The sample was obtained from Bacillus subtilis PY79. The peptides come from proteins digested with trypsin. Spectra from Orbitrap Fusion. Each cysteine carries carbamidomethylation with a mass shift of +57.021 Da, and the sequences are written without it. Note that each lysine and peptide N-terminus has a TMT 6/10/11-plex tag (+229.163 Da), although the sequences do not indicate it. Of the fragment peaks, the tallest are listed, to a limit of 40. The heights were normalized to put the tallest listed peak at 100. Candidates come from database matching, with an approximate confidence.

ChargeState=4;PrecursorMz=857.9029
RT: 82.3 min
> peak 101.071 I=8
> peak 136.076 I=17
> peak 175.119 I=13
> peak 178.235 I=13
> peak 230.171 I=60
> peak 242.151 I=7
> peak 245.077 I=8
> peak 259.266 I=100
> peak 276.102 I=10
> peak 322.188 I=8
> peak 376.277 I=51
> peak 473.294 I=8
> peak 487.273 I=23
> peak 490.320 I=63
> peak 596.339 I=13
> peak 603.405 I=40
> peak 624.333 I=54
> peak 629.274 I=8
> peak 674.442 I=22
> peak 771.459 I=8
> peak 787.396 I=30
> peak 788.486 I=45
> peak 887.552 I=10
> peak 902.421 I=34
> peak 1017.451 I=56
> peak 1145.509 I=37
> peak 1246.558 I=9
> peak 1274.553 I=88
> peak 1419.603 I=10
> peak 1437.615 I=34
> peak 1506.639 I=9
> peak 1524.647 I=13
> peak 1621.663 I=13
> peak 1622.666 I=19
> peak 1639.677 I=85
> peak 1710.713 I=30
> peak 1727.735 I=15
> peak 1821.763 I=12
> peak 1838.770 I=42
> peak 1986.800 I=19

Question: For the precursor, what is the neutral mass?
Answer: 3427.582 Da, from (m/z − 1.00728) × 4.

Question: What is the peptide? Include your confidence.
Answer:
1) QEHYN[Deamidated]DQEYSDAQM[Oxidation]QLEDAVNALNK (very high, 98%)

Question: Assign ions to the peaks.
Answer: y1 +K at 376.277 | y2 +N at 490.320 | y3 +L at 603.405 | y4 +A at 674.442 | y5 +N at 788.486 | y6 +V at 887.552 | b2 +QE at 487.273 | b3 +H at 624.333 | b4 +Y at 787.396 | b5 +N[Deamidated] at 902.421 | b6 +D at 1017.451 | b7 +Q at 1145.509 | b8 +E at 1274.553 | b9 +Y at 1437.615 | b10 +S at 1524.647 | b11 +D at 1639.677 | b12 +A at 1710.713 | b13 +Q at 1838.770 | y2-NH3 at 473.294 | y5-NH3 at 771.459 | b9-H2O at 1419.603 | b10-H2O at 1506.639 | b11-H2O at 1621.663 | a3 at 596.339 | a8 at 1246.558 | int QL at 242.151 | int ED at 245.077 | int QM[Oxidation] at 276.102 | imm. Q at 101.071 | imm. Y at 136.076 | cleaved tag at 230.171 | b11-H2O+i at 1622.666

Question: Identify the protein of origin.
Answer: Uncharacterized protein YtzC (ytzC, O32073), residues 31 to 55.